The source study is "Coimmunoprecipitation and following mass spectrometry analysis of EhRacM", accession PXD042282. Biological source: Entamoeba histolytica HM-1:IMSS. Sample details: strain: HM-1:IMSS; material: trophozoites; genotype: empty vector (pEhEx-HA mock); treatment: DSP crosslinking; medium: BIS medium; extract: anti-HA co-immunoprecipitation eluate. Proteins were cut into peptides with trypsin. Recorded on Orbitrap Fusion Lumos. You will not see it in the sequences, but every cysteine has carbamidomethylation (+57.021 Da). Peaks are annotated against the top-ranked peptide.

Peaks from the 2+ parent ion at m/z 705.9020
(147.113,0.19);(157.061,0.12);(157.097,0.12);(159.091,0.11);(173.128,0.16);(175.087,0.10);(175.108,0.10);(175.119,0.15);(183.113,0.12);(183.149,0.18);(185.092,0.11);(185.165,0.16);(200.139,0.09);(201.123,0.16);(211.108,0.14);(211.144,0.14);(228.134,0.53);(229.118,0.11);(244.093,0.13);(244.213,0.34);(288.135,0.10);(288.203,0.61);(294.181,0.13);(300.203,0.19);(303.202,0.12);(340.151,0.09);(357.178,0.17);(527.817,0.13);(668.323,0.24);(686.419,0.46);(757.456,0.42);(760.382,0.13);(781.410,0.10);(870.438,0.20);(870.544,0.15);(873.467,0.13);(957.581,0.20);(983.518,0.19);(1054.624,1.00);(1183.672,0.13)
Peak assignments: 175.119 y1+, 288.203 y2+, 686.419 y6+, 757.456 y7+, 870.544 y8+, 957.581 y9+, 1054.624 y10+, 527.817 y10++, 1183.672 y11+, 228.134 b2+, 357.178 b3+, 211.108 b2-NH3+, 340.151 b3-NH3+, 200.139 a2+, 157.097 int. PS-CO, 173.128 int. SL-CO, 183.113 int. SL-H2O, 185.092 int. PS, 201.123 int. SL, 229.118 int. ID, 244.093 int. NE
Rank 1: LNEPSLAGLIDIR
Certainty: 99%
Modified residues: none; Elemental formula: C62H107N17O20; Calculated monoisotopic mass: 1409.7878 Da; Mass error: +1.1 ppm; Intensity explained: 63%; Bonds covered: 8 of 12; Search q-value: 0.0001; Neutral mass: 1409.789 Da; Order taken from the database: L1-N2, G8-D11
Probably co-isolated: VLDYHIELIM[Oxidation]LDNLDGVK [z=3] - 147.113 y1+, 303.202 y3+, 760.382 y7+, 870.438 b7+, 873.467 y8+, 983.518 b8+